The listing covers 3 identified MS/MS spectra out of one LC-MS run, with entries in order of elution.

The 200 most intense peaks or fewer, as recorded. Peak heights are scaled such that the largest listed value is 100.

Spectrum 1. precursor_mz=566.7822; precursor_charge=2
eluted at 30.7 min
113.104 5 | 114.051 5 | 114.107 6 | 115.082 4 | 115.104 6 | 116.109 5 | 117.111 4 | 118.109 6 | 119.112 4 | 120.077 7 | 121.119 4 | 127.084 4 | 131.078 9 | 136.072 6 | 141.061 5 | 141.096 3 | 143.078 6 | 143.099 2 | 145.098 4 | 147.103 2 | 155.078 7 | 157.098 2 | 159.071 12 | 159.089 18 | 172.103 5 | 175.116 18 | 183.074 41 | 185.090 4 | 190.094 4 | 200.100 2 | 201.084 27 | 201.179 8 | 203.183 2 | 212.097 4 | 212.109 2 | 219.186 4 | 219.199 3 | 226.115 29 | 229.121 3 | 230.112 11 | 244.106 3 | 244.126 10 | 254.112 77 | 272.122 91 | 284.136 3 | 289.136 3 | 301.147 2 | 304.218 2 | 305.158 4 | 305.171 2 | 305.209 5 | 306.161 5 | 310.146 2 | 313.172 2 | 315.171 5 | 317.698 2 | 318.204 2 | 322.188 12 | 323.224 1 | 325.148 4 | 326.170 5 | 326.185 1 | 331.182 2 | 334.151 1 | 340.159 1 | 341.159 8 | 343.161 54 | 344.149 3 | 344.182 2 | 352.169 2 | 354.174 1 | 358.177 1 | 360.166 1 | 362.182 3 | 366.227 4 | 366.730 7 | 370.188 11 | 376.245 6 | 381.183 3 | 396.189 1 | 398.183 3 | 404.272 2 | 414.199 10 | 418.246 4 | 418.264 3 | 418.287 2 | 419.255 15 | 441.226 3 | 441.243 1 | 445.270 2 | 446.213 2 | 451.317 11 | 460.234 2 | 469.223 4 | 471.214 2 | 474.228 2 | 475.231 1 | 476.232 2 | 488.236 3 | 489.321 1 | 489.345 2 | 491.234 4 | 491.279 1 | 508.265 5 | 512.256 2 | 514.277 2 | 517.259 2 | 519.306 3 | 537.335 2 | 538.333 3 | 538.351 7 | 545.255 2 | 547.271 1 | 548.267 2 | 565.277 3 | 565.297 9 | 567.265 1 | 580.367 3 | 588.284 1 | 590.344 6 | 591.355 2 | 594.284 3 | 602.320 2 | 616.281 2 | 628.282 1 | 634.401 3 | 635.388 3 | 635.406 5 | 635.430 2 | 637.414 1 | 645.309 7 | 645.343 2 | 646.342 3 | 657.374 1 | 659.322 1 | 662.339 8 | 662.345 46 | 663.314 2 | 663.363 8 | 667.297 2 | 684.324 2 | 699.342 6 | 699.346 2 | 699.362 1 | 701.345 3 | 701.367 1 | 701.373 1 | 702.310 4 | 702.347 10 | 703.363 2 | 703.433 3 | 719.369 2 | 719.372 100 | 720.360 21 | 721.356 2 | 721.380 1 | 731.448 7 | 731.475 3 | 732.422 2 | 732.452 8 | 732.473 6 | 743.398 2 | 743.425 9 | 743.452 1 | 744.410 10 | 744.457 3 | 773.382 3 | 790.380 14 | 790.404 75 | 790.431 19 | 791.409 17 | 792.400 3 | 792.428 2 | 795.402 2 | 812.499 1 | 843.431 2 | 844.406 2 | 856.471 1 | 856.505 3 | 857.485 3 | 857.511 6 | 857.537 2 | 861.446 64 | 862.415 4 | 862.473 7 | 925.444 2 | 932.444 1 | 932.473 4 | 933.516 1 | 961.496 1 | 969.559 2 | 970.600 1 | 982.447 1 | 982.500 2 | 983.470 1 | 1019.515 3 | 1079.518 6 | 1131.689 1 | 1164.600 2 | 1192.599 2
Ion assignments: 113.104 reporter | 114.107 reporter | 115.104 reporter | 116.109 reporter | 117.111 reporter | 118.109 reporter | 119.112 reporter | 121.119 reporter | 159.089 imm. W | 175.116 y1+ | 183.074 b2-H2O+ | 201.084 b2+ | 230.112 internal SAA | 244.106 internal GW | 244.126 a3+ | 254.112 b3-H2O+ | 272.122 b3+ | 305.158 y2-NH3+ | 322.188 y2+ | 325.148 b4-H2O+ | 341.159 internal PGW | 343.161 b4+ | 396.189 b5-H2O+ | 398.183 internal GPGW | 414.199 b5+ | 471.214 b6+ | 491.234 y3-NH3+ | 508.265 y3+ | 548.267 y4-NH3+ | 645.309 y5-NH3+ | 662.339 y5+ | 702.347 y6-NH3+ | 719.372 y6+ | 773.382 y7-NH3+ | 790.404 y7+ | 791.409 y7+ M+1 | 844.406 y8-NH3+ | 861.446 y8+ | 932.473 y9+ | 1019.515 y10+
Best hit: (+42.01)-ASAAAGPGWFR
Confidence in the match: confident
Close rivals: none
Mods: acetylation on the N-terminus | Molecular formula: C52H73N15O14 | Bonds covered: 9 of 10 | Observed mass: 1131.550 Da

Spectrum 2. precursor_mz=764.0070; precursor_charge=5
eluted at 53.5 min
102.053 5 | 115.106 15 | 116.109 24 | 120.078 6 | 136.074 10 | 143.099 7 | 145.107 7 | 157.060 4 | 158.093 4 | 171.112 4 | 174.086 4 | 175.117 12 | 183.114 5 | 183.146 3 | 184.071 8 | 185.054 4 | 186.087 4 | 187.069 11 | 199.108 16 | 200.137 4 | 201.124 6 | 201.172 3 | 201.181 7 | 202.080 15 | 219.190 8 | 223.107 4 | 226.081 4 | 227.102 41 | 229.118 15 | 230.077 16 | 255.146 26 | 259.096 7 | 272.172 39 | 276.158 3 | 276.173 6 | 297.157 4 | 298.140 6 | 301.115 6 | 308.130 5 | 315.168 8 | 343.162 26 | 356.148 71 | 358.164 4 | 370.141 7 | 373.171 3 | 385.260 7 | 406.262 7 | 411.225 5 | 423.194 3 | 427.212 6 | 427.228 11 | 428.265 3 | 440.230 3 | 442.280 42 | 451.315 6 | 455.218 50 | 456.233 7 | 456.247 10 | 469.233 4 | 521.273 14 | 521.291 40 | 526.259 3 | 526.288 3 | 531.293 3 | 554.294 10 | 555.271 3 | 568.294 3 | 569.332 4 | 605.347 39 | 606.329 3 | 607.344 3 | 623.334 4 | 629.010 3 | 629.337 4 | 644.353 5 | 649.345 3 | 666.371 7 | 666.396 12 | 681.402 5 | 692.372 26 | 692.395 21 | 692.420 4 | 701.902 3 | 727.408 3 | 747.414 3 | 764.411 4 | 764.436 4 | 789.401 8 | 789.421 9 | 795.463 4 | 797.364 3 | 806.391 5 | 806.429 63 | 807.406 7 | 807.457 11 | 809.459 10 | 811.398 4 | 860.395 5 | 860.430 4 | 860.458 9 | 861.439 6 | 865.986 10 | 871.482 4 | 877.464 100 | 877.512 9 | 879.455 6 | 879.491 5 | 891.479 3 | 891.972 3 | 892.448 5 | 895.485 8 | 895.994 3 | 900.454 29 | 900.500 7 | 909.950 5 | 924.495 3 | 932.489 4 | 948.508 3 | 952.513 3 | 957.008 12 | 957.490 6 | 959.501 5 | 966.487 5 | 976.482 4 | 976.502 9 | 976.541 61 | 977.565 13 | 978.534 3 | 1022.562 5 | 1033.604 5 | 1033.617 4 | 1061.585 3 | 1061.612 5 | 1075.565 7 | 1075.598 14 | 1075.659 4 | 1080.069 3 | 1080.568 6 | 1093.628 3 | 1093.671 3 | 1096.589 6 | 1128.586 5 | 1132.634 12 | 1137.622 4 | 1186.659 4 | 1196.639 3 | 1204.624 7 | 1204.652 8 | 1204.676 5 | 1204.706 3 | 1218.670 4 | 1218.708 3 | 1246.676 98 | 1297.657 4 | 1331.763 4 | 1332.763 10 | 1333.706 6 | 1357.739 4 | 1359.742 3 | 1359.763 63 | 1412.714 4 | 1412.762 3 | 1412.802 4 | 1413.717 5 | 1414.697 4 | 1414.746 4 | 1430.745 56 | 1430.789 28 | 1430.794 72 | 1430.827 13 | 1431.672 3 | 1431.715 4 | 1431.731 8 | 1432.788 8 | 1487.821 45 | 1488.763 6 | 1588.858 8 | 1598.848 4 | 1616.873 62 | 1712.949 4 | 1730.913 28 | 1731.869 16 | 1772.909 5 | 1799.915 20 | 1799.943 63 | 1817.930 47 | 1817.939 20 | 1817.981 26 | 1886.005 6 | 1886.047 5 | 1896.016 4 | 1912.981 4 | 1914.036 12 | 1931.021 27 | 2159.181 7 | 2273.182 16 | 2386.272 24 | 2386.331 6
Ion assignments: 115.106 reporter | 116.109 reporter | 136.074 imm. Y | 158.093 y1-NH3+ | 175.117 y1+ | 183.114 internal SI-H2O | 186.087 internal AN | 199.108 internal PE-CO | 201.124 internal SI | 227.102 internal PE | 229.118 internal ID | 230.077 internal DN | 255.146 y2-NH3+ | 259.096 internal EE | 272.172 y2+ | 297.157 internal NSI-H2O | 301.115 internal GEN | 315.168 internal NSI | 343.162 internal IDN | 356.148 internal PEE | 358.164 internal EEV | 385.260 y3+ | 406.262 b1+ | 442.280 y4+ | 455.218 internal PEEV | 456.247 internal IIDN | 469.233 internal LPEE | 521.291 b2+ | 531.293 b7++ | 605.347 y5+ | 692.372 y6+ | 789.401 y7-NH3+ | 806.429 y7+ | 860.430 y8-NH3+ | 877.464 y8+ | 900.454 b15-H2O++ | 948.508 b6+ | 957.008 b16-H2O++ | 957.490 b16-NH3++ | 959.501 y9-NH3+ | 976.541 y9+ | 1022.562 b17++ | 1033.604 a7+ | 1061.585 b7+ | 1075.598 y10+ | 1080.069 b18++ | 1080.568 b18++ M+1 | 1128.586 b19-NH3++ | 1132.634 b8+ | 1204.624 y11+ | 1246.676 b9+ | 1297.657 b22-H2O++ | 1331.763 a10+ | 1333.706 y12+ | 1359.763 b10+ | 1412.714 y13-H2O+ | 1412.802 b11-H2O+ | 1413.717 y13-NH3+ | 1430.745 y13+ | 1430.789 b11+ | 1487.821 b12+ | 1598.848 b13-H2O+ | 1616.873 b13+ | 1730.913 b14+ | 1772.909 y16+ | 1799.915 b15-H2O+ | 1817.930 b15+ | 1886.005 y17+ | 1912.981 b16-H2O+ | 1914.036 b16-NH3+ | 1931.021 b16+ | 2159.181 b18+ | 2273.182 b19+ | 2386.272 b20+
Best hit: (+304.21)-TDSRPSIANLAGENSIIDNLPEEVVANSYGLPR
Confidence in the match: confident
Close rivals: none
Mods: an iTRAQ 8-plex tag on the N-terminus | Molecular formula: C157[13C]7H267N46[15N]O57 | Bonds covered: 29 of 32 | Observed mass: 3814.999 Da

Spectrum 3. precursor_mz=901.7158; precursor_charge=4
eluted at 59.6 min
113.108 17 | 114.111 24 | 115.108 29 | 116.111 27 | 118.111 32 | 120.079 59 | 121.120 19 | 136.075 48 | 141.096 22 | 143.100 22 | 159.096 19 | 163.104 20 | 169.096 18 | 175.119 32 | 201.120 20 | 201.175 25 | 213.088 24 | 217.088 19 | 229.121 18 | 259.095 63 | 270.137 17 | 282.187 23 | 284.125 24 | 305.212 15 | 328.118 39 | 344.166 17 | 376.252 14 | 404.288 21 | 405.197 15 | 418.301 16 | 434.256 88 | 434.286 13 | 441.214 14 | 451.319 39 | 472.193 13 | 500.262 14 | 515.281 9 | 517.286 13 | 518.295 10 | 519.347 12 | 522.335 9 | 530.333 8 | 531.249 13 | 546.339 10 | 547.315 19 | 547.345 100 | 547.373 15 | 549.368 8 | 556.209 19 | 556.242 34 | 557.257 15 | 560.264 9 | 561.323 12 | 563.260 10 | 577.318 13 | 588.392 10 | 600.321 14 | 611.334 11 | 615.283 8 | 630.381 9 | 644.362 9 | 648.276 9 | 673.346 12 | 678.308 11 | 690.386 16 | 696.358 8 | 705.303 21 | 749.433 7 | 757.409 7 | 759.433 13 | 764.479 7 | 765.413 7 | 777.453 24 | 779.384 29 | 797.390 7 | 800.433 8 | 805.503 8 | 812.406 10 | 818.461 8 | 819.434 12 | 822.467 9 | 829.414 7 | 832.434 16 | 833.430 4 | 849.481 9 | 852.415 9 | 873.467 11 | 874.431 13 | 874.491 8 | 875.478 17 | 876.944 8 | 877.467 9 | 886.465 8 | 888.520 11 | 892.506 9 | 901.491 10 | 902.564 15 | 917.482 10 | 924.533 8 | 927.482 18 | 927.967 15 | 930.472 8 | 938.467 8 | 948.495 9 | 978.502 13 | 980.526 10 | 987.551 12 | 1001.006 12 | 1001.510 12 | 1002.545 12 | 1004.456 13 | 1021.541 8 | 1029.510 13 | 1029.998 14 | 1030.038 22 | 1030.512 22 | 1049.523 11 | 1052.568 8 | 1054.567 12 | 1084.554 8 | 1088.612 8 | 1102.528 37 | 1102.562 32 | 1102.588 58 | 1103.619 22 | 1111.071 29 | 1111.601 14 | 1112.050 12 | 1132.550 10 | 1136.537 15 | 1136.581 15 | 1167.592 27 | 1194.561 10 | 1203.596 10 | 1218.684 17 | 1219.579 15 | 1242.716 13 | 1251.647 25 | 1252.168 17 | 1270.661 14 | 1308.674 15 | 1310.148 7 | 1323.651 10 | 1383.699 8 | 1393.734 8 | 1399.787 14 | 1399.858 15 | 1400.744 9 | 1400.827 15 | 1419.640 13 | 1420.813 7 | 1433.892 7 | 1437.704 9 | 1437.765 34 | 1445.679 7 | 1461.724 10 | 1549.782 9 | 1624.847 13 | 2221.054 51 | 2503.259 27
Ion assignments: 113.108 reporter | 114.111 reporter | 115.108 reporter | 116.111 reporter | 118.111 reporter | 121.120 reporter | 136.075 imm. Y | 175.119 y1+ | 284.125 internal DPA | 305.212 intact tag | 344.166 y2-NH3+ | 434.256 b1+ | 500.262 y4-NH3+ | 517.286 y4+ | 519.347 a2+ | 547.345 b2+ | 630.381 y5+ | 759.433 b4+ | 777.453 y6+ | 812.406 y13++ | 874.431 b5+ | 876.944 y14++ | 927.482 y15++ | 987.551 b6+ | 1001.006 y16++ | 1001.510 y16++ M+1 | 1029.510 y17++ | 1084.554 b7-H2O+ | 1102.528 y18-NH3++ | 1102.562 b7+ | 1167.592 y19++ | 1251.647 y21++ | 1270.661 b9+ | 1437.765 y11+ | 2221.054 y18+
Best hit: (+304.21)-EIPDDLDPALYGFTEADLDREFFLGVWR
Confidence in the match: fairly confident
Close rivals: none
Mods: an iTRAQ 8-plex tag on the N-terminus | Molecular formula: C160[13C]7H243N38[15N]O50 | Bonds covered: 18 of 27 | Observed mass: 3602.834 Da

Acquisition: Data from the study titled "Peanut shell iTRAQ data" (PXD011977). The sample under study is from Arachis hypogaea. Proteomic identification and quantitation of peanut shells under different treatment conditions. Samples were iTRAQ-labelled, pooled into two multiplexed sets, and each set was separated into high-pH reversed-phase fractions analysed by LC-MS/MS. Experimental condition: run type: fraction series; material: shell; extract: high-pH reversed-phase peptide fraction; itraq channels: mixed treatment conditions. The proteins were cleaved with trypsin. These spectra were measured on TripleTOF 5600.